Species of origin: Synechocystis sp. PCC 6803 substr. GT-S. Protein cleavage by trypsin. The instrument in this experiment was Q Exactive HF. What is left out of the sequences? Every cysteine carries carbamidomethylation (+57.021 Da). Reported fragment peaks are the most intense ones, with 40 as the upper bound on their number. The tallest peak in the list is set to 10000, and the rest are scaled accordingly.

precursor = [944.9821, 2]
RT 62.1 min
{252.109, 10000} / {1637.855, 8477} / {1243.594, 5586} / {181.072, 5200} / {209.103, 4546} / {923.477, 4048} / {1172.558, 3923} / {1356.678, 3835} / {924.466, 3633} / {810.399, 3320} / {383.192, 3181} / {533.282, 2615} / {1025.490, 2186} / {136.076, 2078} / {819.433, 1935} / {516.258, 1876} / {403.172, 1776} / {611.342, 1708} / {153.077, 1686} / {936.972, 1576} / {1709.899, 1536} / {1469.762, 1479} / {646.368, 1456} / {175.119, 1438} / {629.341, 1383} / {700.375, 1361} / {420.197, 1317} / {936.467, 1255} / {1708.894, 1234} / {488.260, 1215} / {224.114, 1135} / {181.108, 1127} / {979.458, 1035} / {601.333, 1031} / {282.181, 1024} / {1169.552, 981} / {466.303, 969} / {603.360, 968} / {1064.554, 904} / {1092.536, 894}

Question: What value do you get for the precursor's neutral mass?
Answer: 1887.950 Da = 2 × (m/z − 1.00728).

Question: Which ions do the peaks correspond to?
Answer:
ion	m/z
y7	810.40
y9 +TN	1025.49
y10 +F	1172.56
y11 +A	1243.59
y12 +L	1356.68
y13 +L	1469.76
y15 +PA	1637.86
y15++	819.43
y16 +A	1708.89
b1 +[Carbamyl]-H	181.07
b2 +A	252.11
b4 +PA	420.20
b5 +L	533.28
b6 +L	646.37
a1	153.08
a2	224.11
precursor-NH3++	936.47
int PAL	282.18
int PALLA	466.30
immonium Y	136.08
precursor-NH3++ 13C	936.97
y16 13C	1709.90

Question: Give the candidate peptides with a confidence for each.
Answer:
  [Carbamyl]-HAPALLAFTNPTTNSYK	90%

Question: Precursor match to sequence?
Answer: Computed m/z 944.9812, giving +0.9 ppm error.

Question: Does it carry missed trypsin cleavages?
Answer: No site was missed.